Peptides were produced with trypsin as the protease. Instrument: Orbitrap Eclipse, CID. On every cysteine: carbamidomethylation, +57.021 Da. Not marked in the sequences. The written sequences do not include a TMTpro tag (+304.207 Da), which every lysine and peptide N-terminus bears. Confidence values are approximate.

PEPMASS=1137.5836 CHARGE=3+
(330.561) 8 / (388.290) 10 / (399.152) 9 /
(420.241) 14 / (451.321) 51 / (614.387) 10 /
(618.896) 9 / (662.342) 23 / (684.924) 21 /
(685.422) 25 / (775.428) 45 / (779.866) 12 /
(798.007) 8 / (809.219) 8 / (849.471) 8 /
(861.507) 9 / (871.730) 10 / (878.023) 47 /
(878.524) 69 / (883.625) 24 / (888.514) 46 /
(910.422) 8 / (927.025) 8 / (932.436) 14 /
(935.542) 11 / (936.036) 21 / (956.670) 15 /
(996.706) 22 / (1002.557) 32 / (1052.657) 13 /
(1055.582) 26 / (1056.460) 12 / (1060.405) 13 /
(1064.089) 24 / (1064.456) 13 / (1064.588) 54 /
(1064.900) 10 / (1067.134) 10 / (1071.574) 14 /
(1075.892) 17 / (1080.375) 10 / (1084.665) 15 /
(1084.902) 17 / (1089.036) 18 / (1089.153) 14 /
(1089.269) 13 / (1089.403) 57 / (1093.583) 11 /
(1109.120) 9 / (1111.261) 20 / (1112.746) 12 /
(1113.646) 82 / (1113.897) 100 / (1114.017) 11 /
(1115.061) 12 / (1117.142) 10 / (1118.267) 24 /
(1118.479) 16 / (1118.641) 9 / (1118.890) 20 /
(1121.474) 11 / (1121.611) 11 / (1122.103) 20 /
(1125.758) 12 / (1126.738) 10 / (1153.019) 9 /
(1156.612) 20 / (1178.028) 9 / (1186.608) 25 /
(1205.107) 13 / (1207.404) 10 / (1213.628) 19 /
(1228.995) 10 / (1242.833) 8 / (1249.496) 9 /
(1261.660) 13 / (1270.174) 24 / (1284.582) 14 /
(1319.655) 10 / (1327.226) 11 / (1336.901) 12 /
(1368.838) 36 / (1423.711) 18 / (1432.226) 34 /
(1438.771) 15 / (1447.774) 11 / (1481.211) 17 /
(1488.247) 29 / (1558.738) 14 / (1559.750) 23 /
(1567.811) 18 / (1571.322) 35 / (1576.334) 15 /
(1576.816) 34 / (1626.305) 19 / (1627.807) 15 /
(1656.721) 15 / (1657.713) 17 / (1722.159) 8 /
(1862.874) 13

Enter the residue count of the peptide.
Residues: 20.

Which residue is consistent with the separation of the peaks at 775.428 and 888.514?
A difference of 113.086 is observed; it matches leucine or isoleucine (L/I), residue mass 113.084.

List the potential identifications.
1) DQNILNS(ph)DQEDCLINEELKK, 0.99

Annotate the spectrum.
420.241: b1
451.321: y1
618.896: y5-H2O++
662.342: b3
684.924: y6++
685.422: y6++ isotope
775.428: b4
798.007: y8++
878.023: y9++
878.524: y9++ isotope
883.625: y2
888.514: b5
927.025: y10-NH3++
935.542: y10++
936.036: y10++ isotope
996.706: y3
1002.557: b6
1055.582: y12-NH3++
1064.089: y12++
1064.588: y12++ isotope
1071.574: b7-H3PO4
1121.611: y13++
1122.103: y13++ isotope
1125.758: y4
1186.608: b8-H3PO4
1205.107: y14++
1284.582: b8
1368.838: y6
1423.711: y18-NH3++
1432.226: y18++
1558.738: b11-H3PO4
1559.750: b11-H3PO4 isotope
1656.721: b11
1657.713: b11 isotope

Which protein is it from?
U4/U6.U5 tri-snRNP-associated protein 1, putative (PF3D7_0323700, O97303), residues 172 to 191.

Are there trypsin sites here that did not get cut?
The missed-cleavage count is 1, with no cut after K19.

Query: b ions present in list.
b1, b3, b4, b5, b6, b8 and b11.